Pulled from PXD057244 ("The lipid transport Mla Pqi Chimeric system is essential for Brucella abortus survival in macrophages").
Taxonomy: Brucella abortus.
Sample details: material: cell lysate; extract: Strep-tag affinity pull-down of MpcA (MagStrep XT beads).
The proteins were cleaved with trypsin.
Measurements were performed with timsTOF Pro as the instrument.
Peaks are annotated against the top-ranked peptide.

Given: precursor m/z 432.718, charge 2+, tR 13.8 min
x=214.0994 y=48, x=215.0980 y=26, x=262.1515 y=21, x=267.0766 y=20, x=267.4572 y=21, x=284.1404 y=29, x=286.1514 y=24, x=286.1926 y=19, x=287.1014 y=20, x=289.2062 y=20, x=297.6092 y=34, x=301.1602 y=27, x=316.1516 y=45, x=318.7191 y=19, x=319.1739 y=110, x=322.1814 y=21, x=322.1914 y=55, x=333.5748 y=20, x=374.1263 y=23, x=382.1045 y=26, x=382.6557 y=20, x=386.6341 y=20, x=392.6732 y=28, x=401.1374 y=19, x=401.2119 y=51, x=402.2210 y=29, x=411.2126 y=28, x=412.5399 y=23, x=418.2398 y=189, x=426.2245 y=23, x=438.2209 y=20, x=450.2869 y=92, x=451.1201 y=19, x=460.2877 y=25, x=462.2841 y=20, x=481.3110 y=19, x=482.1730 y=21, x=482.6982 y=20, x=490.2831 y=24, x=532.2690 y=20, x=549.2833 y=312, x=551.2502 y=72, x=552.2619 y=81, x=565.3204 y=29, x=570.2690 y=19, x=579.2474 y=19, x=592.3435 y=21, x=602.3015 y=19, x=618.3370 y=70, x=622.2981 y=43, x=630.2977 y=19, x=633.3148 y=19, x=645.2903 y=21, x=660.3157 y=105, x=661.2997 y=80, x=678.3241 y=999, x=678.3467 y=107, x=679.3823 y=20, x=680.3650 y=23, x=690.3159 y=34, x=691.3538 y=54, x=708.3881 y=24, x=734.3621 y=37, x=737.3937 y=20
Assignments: 262.1515 y2 +SR, 319.1739 y3 +G, 418.2398 y4 +V, 549.2833 y5 +M, 678.3241 y6 +E, 316.1516 b3 +SVE, 690.3159 b7, 301.1602 y3-H2O, 401.2119 y4-NH3, 660.3157 y6-H2O, 661.2997 y6-NH3
Top hit: SVEMVGSR - 99%
Mods: none
Formula: C34H61N11O13S
Monoisotopic mass: 863.4171 Da
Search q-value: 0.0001
Species: Brucella abortus
Measured neutral mass: 863.421 Da